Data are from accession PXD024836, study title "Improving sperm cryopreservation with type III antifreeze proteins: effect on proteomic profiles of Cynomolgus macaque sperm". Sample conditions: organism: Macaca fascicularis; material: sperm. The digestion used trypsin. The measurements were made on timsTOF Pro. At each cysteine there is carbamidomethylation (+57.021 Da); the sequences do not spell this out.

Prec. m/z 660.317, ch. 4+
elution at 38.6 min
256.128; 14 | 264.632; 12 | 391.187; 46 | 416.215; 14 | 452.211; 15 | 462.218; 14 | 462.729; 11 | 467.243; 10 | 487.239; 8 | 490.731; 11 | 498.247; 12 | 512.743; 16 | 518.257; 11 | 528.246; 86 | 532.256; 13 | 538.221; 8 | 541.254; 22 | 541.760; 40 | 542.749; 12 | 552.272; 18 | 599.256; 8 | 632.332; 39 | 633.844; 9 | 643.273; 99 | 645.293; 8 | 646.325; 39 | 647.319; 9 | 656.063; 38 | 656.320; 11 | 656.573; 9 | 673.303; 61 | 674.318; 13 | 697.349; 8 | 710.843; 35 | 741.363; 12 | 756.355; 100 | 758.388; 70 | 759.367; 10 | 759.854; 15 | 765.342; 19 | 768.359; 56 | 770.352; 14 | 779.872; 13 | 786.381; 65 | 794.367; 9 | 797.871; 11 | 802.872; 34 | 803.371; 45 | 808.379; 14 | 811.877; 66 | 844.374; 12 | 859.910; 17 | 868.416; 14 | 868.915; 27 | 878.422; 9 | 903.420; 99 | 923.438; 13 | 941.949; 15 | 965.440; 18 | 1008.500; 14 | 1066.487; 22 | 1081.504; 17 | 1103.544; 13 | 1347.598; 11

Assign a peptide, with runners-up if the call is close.
RAEVCGIHTGPLEDSLFLDHSER - 0.99

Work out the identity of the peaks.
{"y3": 391.19, "y4": 528.25, "y4²⁺": 264.63, "y5": 643.27, "y6": 756.36, "y7": 903.42, "y7²⁺": 452.21, "y9": 1103.54, "y9²⁺": 552.27, "y11": 1347.60, "y11²⁺": 674.32, "b6": 673.30, "b7": 786.38, "b8": 923.44, "b8²⁺": 462.22, "b9²⁺": 512.74, "b10": 1081.50, "b10²⁺": 541.25, "b12²⁺": 646.33, "b13²⁺": 710.84, "b14²⁺": 768.36, "b15²⁺": 811.88, "b16²⁺": 868.42, "b17²⁺": 941.95, "y13-H2O²⁺": 770.35, "b5-NH3": 599.26, "b10-H2O²⁺": 532.26, "b14-H2O²⁺": 759.37, "b14-NH3²⁺": 759.85, "b15-H2O²⁺": 802.87, "b15-NH3²⁺": 803.37, "b16-NH3²⁺": 859.91, "a7": 758.39, "prec-NH3⁴⁺": 656.06, "int(TGP)": 256.13, "prec-NH3⁴⁺ 13C": 656.32, "prec-NH3⁴⁺ 13C2": 656.57, "b16²⁺ 13C": 868.92}

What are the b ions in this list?
b6, b7, b8, b9, b10, b12, b13, b14, b15, b16 and b17.